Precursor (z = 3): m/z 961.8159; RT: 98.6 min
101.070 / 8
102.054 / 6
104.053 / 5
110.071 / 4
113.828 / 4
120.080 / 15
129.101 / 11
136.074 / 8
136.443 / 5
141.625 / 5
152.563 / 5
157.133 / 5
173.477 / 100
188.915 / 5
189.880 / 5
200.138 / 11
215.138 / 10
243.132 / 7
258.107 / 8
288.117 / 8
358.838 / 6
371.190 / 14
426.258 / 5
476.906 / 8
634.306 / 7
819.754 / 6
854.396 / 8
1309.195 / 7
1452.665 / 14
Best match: LEQMFLVALADTVATTSTELDESRDK
Estimated confidence: 0.60
Lower-ranked matches: something else, 0.40
Observed mass: 2882.426 Da
Fragment assignments: imm(F) (120.080); b3 (371.190); y13 (1452.665); y1-18 (129.101); a2 (215.138); imm(Q) (101.070); ADT internal (288.117); y5 (634.306); b2 (243.132); imm(E) (102.054); imm(M) (104.053)

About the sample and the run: The origin of the sample is Homo sapiens. The sample: material: brain, frontal cortex; hemisphere: left; extract: TiO2 phosphopeptide enrichment. Proteolysis: trypsin. Instrument = Orbitrap Fusion; fragmentation = HCD.